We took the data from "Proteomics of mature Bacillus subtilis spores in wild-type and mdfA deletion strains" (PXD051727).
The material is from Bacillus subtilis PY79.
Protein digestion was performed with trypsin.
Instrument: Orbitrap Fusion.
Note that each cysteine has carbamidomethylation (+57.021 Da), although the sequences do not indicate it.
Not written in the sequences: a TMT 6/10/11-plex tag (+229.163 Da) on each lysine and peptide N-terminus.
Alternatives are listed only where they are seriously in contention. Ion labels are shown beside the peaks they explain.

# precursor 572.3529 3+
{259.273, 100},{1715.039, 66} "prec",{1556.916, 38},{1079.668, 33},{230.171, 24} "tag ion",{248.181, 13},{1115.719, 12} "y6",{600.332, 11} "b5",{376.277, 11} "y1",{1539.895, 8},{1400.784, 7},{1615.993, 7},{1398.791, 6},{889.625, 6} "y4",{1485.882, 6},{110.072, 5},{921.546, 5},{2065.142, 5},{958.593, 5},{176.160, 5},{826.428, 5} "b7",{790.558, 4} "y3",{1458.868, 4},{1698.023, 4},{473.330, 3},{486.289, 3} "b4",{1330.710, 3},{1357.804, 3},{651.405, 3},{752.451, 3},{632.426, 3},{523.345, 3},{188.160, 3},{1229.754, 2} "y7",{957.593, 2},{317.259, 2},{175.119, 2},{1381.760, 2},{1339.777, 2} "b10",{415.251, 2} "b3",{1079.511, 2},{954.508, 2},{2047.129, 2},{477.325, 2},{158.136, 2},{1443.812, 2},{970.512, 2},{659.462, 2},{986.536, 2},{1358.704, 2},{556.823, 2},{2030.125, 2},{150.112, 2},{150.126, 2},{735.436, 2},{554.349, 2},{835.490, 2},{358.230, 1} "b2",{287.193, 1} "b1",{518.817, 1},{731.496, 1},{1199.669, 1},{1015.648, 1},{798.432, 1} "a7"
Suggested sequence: GAGANPEVGKK
Confidence: 0.90
Mods: only the fixed ones | Molecular formula: C67[13C]12H134N17[15N]3O21 | Mass error: +1.3 ppm | Explained intensity: 33% | Cleavages seen: 8 of 10 | Source protein: Cell division protein FtsZ (ftsZ, P17865) | Taxon: Bacillus subtilis | Termini: one end was not made by the enzyme | Order taken from the database: P6-E7, G9-K10